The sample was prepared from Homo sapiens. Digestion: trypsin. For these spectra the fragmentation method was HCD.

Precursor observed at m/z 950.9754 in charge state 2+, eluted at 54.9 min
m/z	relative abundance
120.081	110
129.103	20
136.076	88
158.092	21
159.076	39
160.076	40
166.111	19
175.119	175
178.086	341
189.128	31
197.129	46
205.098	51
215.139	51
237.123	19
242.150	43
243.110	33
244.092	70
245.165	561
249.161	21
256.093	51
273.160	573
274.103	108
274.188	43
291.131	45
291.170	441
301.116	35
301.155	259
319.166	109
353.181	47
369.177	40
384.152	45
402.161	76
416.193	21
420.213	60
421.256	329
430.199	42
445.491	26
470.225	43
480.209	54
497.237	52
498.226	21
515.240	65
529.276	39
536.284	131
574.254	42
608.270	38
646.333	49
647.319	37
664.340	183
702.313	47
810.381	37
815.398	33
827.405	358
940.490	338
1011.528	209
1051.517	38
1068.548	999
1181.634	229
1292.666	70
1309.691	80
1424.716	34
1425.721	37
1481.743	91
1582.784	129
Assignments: 1068.548 y9, 291.170 a2, 827.405 y6, 178.086 a1, 940.490 y7, 421.256 y3, 301.155 b2-H2O, 1181.634 y10, 1011.528 y8, 664.340 y5, 175.119 y1, 536.284 y4, 1582.784 y14, 120.081 imm(F), 319.166 b2, 274.103 internal TGD, 1481.743 y13, 136.076 imm(Y), 1309.691 y11, 402.161 internal TGDQ, 244.092 internal DQ, 1292.666 y11-NH3, 420.213 b3, 256.093 internal TGD-H2O, 215.139 internal IT, 646.333 y5-H2O, 702.313 b6-H2O, 197.129 internal IT-H2O, 274.188 y2, 242.150 internal QL, 574.254 b5-H2O, 159.076 internal TG, 1051.517 y9-NH3, 1425.721 y12+i, 647.319 y5-NH3, 810.381 y6-NH3, 301.116 internal GDQ, 1424.716 y12, 815.398 b7-H2O, 158.092 y1-NH3
Matches:
* (+42.01)-YITGDQLGALYQDFVR (almost certain)
Elemental formula: C87H129N21O27; Theoretical neutral mass: 1899.9367 Da; Explained intensity: 74%; Protein: Gamma-enolase (ENO2, P09104); Measured neutral mass: 1899.936 Da; Order taken from the database: Y1-I2